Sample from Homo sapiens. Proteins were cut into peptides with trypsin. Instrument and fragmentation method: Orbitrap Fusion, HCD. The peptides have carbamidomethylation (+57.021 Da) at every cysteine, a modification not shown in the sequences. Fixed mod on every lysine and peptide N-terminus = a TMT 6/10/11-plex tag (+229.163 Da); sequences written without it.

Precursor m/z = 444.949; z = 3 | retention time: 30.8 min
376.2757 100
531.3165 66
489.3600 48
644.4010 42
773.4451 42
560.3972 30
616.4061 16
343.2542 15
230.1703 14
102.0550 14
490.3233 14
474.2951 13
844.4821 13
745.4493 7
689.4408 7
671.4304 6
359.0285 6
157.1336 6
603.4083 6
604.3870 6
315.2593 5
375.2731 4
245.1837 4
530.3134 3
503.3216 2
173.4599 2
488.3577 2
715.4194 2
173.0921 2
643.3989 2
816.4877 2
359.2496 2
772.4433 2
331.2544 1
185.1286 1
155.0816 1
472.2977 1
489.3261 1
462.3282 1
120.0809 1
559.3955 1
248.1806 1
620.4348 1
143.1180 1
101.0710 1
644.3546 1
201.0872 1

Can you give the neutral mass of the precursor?
Using (m/z − 1.00728) × 3, the mass is 1331.825 Da.

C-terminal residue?
Lysine (K).

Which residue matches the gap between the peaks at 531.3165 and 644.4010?
Observed difference: 113.0845. Matching residue: leucine or isoleucine (L/I). Residue mass: 113.0841.

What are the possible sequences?
LMGLEALK (confidence 99%)

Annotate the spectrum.
* 376.2757 = y1
* 489.3600 = y2
* 245.1837 = y2++
* 560.3972 = y3
* 689.4408 = y4
* 343.2542 = b1
* 474.2951 = b2
* 531.3165 = b3
* 644.4010 = b4
* 773.4451 = b5
* 844.4821 = b6
* 359.2496 = y1-NH3
* 671.4304 = y4-H2O
* 315.2593 = a1
* 503.3216 = a3
* 616.4061 = a4
* 745.4493 = a5
* 816.4877 = a6
* 157.1336 = AL-CO internal
* 173.0921 = EA-CO internal
* 185.1286 = AL internal
* 201.0872 = EA internal
* 102.0550 = imm E
* 230.1703 = intact tag